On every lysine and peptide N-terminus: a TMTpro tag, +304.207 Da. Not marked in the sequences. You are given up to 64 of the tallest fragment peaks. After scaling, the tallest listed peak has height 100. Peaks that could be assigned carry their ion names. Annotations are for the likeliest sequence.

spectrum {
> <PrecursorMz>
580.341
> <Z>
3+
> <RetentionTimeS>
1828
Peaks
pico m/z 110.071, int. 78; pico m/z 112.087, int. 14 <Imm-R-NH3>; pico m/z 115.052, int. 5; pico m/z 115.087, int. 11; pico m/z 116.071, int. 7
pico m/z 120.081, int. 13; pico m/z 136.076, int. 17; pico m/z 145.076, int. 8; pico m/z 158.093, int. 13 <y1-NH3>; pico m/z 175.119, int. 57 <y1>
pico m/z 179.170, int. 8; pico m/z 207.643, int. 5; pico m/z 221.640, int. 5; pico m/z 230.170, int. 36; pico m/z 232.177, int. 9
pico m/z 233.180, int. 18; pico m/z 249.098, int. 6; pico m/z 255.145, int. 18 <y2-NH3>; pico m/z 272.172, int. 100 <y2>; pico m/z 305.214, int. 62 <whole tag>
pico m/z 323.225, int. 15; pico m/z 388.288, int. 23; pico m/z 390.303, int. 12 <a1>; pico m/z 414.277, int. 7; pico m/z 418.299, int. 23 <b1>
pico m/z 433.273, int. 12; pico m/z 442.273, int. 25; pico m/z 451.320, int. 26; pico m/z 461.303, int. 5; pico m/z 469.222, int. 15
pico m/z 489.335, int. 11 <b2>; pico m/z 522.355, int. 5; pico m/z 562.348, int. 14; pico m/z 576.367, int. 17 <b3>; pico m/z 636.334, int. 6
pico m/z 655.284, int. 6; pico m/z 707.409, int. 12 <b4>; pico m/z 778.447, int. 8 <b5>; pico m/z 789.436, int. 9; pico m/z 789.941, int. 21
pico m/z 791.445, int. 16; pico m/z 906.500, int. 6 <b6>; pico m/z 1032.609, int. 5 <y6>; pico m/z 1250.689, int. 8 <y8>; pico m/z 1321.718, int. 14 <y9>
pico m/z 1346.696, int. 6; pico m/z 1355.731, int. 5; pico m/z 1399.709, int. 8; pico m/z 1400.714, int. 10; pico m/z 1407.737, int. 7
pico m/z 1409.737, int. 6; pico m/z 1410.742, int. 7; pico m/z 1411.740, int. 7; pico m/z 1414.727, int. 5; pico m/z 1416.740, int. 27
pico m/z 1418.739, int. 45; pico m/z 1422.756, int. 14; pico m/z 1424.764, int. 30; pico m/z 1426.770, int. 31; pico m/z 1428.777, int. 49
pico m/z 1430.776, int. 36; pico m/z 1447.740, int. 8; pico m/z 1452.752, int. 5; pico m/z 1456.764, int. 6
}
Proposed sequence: LASMAQKEPR 0.99
Modified residues: only the fixed ones; Calculated monoisotopic mass: 1738.0057 Da; Intensity explained: 34%; Bonds covered: 8 of 9; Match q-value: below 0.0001; Source protein: Threonine--tRNA ligase, mitochondrial (TARS2, Q9BW92); Species: Homo sapiens; Residues whose order the peaks leave open: K7-E8

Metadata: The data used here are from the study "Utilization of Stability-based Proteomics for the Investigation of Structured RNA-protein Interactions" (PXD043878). The origin of the sample is Homo sapiens. The sample: strain: LNCaP; material: nuclear lysate. Peptides were produced with trypsin as the protease. Note that the data were acquired on Orbitrap Exploris 480 with HCD fragmentation.